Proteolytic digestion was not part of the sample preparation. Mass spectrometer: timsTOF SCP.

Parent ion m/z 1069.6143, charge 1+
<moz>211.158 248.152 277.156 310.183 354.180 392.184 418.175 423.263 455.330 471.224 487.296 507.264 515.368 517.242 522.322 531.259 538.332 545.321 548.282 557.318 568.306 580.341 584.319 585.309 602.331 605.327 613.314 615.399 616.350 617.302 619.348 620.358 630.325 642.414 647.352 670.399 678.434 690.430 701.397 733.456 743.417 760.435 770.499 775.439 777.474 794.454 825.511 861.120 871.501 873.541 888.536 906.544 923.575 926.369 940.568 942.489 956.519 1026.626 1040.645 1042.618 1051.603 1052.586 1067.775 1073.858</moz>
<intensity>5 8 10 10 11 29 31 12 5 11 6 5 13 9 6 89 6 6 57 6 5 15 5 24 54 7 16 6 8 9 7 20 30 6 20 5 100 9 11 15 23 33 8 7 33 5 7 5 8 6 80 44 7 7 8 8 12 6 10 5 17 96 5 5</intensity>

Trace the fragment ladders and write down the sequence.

The precursor m/z of 1069.6143 at charge 1+ translates to a neutral mass of 1068.607 Da.

y series (read from the C-terminus; start 19.018, water plus a proton):
y2 310.183: +291.165 = a gap consistent with K + Y
y3 423.263: +113.080 = L/I
y4 522.322: +99.059 = V
y5 678.434: +156.112 = R
y7 956.519: +278.085 = a gap consistent with D + Y, or M + M(+15.99)
Final y -> MH+: 113.10 = L/I

The b series is read from the N-terminus and starts from a proton (1.007):
b2 277.156: +276.149 = a gap consistent with L/I + Y
b3 392.184: +115.028 = D
b4 548.282: +156.098 = R
b5 647.352: +99.070 = V
b6 760.435: +113.083 = L/I
b7 888.536: +128.101 = K
Difference between MH+ less water and the last b ion: 163.07 = Y

Between the cleavages of b 277.156 and y 956.519, by the precursor mass: 163.05 = Y

The peptide assignment is LYDRVLKY, for which the calculated mass is 1068.597 Da. Note that the steps do not separate L from I.

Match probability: 99%
Fragment assignments:
| m/z | ion |
|---|---|
| 277.156 | b2 |
| 310.183 | y2 |
| 392.184 | b3 |
| 423.263 | y3 |
| 522.322 | y4 |
| 531.259 | b4-NH3 |
| 548.282 | b4 |
| 630.325 | b5-NH3 |
| 647.352 | b5 |
| 678.434 | y5 |
| 743.417 | b6-NH3 |
| 760.435 | b6 |
| 775.439 | y6-H2O |
| 871.501 | b7-NH3 |
| 888.536 | b7 |
| 956.519 | y7 |
| 1051.603 | precursor-H2O |
| 1052.586 | precursor-NH3 |